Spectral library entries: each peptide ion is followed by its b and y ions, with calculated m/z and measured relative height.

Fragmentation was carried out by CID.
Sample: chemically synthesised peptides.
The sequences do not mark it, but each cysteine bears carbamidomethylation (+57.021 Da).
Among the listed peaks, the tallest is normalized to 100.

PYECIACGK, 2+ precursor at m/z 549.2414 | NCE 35
ion 204.13: 4.1 y2+, ion 261.12: 27.6 b2+, ion 274.65: 1.6 y5++, ion 354.66: 0.1 y6++, ion 364.16: 27.5 y3+, ion 390.17: 21.0 b3+, ion 419.18: 0.7 y7++, ion 435.20: 29.1 y4+
ion 500.71: 4.6 y8++, ion 663.28: 8.4 b5+, ion 708.32: 38.7 y6+, ion 734.32: 10.3 b6+, ion 837.36: 100.0 y7+, ion 894.35: 4.2 b7+, ion 951.37: 35.0 b8+, ion 1000.42: 23.1 y8+

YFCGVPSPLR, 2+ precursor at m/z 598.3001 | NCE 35
ion 175.12: 0.2 y1+, ion 285.17: 0.1 y5++, ion 288.20: 0.5 y2+, ion 311.14: 4.6 b2+, ion 385.26: 2.2 y3+, ion 443.23: 12.1 y8++, ion 471.17: 10.7 b3+, ion 472.29: 4.0 y4+
ion 516.77: 1.2 y9++, ion 528.19: 3.4 b4+, ion 569.34: 100.0 y5+, ion 627.26: 54.3 b5+, ion 668.41: 2.9 y6+, ion 724.31: 1.3 b6+, ion 725.43: 15.7 y7+, ion 811.34: 1.4 b7+
ion 885.46: 17.3 y8+, ion 908.40: 0.1 b8+, ion 1021.48: 1.1 b9+, ion 1032.53: 0.4 y9+

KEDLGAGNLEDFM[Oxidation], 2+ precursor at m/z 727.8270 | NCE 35
ion 258.14: 8.6 b2+, ion 313.12: 45.7 y2+, ion 373.17: 13.2 b3+, ion 393.19: 1.4 b8++, ion 428.15: 33.3 y3+, ion 486.26: 43.6 b4+, ion 514.26: 0.2 b10++, ion 543.28: 16.7 b5+
ion 557.19: 33.9 y4+, ion 571.77: 5.8 b11++, ion 614.31: 80.5 b6+, ion 645.30: 21.3 b12++, ion 670.28: 44.1 y5+, ion 671.34: 27.2 b7+, ion 784.32: 12.8 y6+, ion 785.38: 42.5 b8+
ion 841.34: 73.9 y7+, ion 898.46: 78.9 b9+, ion 912.38: 22.0 y8+, ion 969.40: 87.3 y9+, ion 1027.51: 100.0 b10+, ion 1082.48: 22.9 y10+, ion 1142.53: 67.3 b11+, ion 1197.51: 10.4 y11+
ion 1289.60: 87.3 b12+, ion 1326.55: 0.7 y12+

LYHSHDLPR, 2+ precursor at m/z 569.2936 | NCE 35
ion 175.12: 2.6 y1+, ion 250.65: 0.6 y4++, ion 251.13: 0.1 b4++, ion 272.17: 9.6 y2+, ion 277.15: 1.4 b2+, ion 319.66: 1.2 b5++, ion 377.17: 0.1 b6++, ion 385.26: 49.2 y3+
ion 414.21: 29.8 b3+, ion 431.22: 100.0 y7++, ion 482.24: 0.7 b8++, ion 500.28: 12.7 y4+, ion 501.25: 10.2 b4+, ion 512.75: 19.9 y8++, ion 637.34: 32.2 y5+, ion 638.30: 11.3 b5+
ion 724.37: 57.8 y6+, ion 753.33: 36.3 b6+, ion 861.43: 17.3 y7+, ion 866.42: 10.7 b7+, ion 963.47: 0.9 b8+, ion 1024.50: 0.4 y8+

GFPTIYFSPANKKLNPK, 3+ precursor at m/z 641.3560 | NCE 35
ion 205.10: 2.0 b2+, ion 236.15: 0.1 y4++, ion 244.17: 0.7 y2+, ion 300.20: 0.4 y5++, ion 302.15: 0.4 b3+, ion 358.21: 0.7 y3+, ion 364.24: 0.2 y6++, ion 403.20: 1.0 b4+
ion 421.27: 0.5 y7++, ion 471.29: 1.4 y4+, ion 505.31: 2.5 y9++, ion 516.28: 5.0 b5+, ion 599.39: 1.6 y5+, ion 622.36: 13.5 y11++, ion 662.34: 0.4 b12++, ion 679.34: 2.6 b6+
ion 703.89: 50.9 y12++, ion 726.39: 1.1 b13++, ion 727.48: 0.7 y6+, ion 760.44: 23.5 y13++, ion 782.93: 0.7 b14++, ion 810.96: 16.9 y14++, ion 826.41: 1.8 b7+, ion 839.95: 0.7 b15++
ion 841.53: 1.1 y7+, ion 859.49: 100.0 y15++, ion 888.48: 1.2 b16++, ion 912.56: 0.4 y8+, ion 913.45: 0.8 b8+, ion 1009.62: 0.2 y9+, ion 1010.50: 0.3 b9+, ion 1081.54: 0.1 b10+
ion 1096.65: 0.2 y10+, ion 1195.58: 0.1 b11+, ion 1243.72: 0.1 y11+, ion 1323.67: 0.1 b12+, ion 1519.86: 0.1 y13+